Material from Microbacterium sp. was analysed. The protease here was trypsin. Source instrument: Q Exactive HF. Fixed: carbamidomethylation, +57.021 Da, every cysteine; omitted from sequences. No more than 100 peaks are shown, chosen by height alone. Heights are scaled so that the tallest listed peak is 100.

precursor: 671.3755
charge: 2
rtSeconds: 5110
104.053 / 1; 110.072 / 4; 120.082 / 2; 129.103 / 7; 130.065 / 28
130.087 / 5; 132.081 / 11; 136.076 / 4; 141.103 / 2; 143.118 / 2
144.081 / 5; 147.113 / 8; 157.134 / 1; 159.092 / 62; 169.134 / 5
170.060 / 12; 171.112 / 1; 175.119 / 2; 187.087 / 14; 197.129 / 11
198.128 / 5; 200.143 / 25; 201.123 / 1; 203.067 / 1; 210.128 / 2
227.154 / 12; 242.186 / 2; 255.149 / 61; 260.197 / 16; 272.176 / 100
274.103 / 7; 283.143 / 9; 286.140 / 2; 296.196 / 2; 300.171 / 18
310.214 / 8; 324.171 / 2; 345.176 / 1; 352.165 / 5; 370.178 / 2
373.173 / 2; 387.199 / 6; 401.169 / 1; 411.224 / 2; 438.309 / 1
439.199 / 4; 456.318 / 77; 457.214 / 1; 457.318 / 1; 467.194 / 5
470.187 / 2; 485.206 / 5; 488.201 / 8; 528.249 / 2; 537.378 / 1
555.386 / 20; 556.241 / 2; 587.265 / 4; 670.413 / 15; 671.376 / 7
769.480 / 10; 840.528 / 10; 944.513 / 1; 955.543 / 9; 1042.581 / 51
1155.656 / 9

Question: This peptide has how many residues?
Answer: The peptide has 12 residues.

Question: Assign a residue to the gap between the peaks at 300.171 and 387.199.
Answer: With a residue mass of 87.032, serine (S) matches the gap of 87.028.

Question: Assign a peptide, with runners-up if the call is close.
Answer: WLSDAVDVPVLK
Assignment confidence: 99%

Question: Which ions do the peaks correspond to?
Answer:
ion	m/z
y1-H2O	129.103
y1-NH3	130.087
internal AV-CO	143.118
y1	147.113
immonium W	159.092
internal VP-CO	169.134
internal AV	171.112
internal VP	197.129
internal LS	201.123
internal SD	203.067
y2-H2O	242.186
y2	260.197
a2	272.176
internal SDA	274.103
internal DAV	286.140
internal VPV	296.196
b2	300.171
internal PVL	310.214
internal SDAV	373.173
b3	387.199
internal DAVD	401.169
internal VDVP	411.224
y4-H2O	438.309
y4	456.318
y4 isotope	457.318
y5	555.386
p++	671.376
y7	769.480
y8	840.528
y9	955.543
y10	1042.581
y11	1155.656

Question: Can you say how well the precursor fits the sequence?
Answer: Calc. m/z 671.3743, error +1.8 ppm.